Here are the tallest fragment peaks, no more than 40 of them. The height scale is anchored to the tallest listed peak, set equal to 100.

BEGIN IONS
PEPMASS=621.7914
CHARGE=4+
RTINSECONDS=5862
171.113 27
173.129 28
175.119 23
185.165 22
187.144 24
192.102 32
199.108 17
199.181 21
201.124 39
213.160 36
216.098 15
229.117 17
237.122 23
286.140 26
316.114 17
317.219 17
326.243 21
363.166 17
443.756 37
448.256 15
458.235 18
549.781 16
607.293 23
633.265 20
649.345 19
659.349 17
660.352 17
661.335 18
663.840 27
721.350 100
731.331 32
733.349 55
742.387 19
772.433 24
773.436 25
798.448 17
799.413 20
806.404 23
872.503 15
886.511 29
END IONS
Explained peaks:
mz,ion
549.781,y9^2+
607.293,y10^2+ +D
663.840,y11^2+ +I
721.350,y12^2+ +D
806.404,y14^2+ +GI
171.113,b2 +VA
286.140,int(GID)
316.114,int(AED)
Ranking:
#1 VAEDAEEEGIDIDSEIREHAEK - 90%
Monoisotopic mass: 2483.1300 Da
Matched intensity: 26%
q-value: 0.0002
Protein: Resistance to inhibitors of cholinesterase protein 3 (ric-3, Q22472)
Protein positions: 342-363
Neutral mass: 2483.136 Da
Stretches of unproven order: V1-A2, E3-E8, G9-I10, S14-K22

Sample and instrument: Species listed for the study: Caenorhabditis elegans and Homo sapiens. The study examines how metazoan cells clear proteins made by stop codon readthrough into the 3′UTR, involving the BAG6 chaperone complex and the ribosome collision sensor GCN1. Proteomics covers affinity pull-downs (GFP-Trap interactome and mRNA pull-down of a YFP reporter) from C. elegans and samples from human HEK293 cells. Digestion protease: trypsin. How were the spectra acquired? On Q Exactive HF, using HCD.